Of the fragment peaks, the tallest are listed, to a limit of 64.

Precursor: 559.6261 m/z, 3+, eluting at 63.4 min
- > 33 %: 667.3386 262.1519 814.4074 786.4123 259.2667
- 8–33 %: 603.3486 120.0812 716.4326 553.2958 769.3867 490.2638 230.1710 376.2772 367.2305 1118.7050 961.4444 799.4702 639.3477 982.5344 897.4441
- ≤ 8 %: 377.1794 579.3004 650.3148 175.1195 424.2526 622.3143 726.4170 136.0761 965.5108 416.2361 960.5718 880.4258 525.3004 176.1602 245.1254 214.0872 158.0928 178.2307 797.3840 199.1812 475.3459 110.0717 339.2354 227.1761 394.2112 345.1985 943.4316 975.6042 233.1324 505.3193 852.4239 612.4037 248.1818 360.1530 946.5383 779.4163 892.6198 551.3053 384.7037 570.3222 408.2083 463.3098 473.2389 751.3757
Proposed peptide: [TMT6plex]-HGENFM[Oxidation]ILLDSR, 99%
Molecular formula: C70[13C]4H118N19[15N]O22S | Calculated monoisotopic mass: 1675.8555 Da | Precursor mass error: +0.6 ppm | Cleavages seen: 11 of 11 | Observed mass: 1675.856 Da | Stretches of unproven order: none
Interpreted peaks: 110.0717 = imm H, 120.0812 = imm F, 158.0928 = y(1)-NH3+, 175.1195 = y(1)+, 199.1812 = IL-CO internal, 227.1761 = IL internal, 230.1710 = tag ion, 245.1254 = y(2)-NH3+, 262.1519 = y(2)+, 339.2354 = a(1)+, 360.1530 = y(3)-NH3+, 367.2305 = b(1)+, 377.1794 = y(3)+, 424.2526 = b(2)+, 473.2389 = y(4)-NH3+, 490.2638 = y(4)+, 525.3004 = a(3)+, 553.2958 = b(3)+, 603.3486 = y(5)+, 639.3477 = a(4)+, 650.3148 = b(4)-NH3+, 667.3386 = b(4)+, 716.4326 = y(6)+, 786.4123 = a(5)+, 797.3840 = b(5)-NH3+, 799.4702 = y(7)-CH4SO+, 814.4074 = b(5)+, 897.4441 = b(6)-CH4SO+, 943.4316 = b(6)-H2O+, 946.5383 = y(8)-CH4SO+, 961.4444 = b(6)+

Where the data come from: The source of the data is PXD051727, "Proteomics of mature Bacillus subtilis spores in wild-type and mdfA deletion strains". Sample: Bacillus subtilis PY79. The sample: strain: PY79; material: mature spores; extract: high pH reversed-phase peptide fraction; fraction: 3. For digestion, trypsin was used. The experiment used Orbitrap Fusion as its mass spectrometer.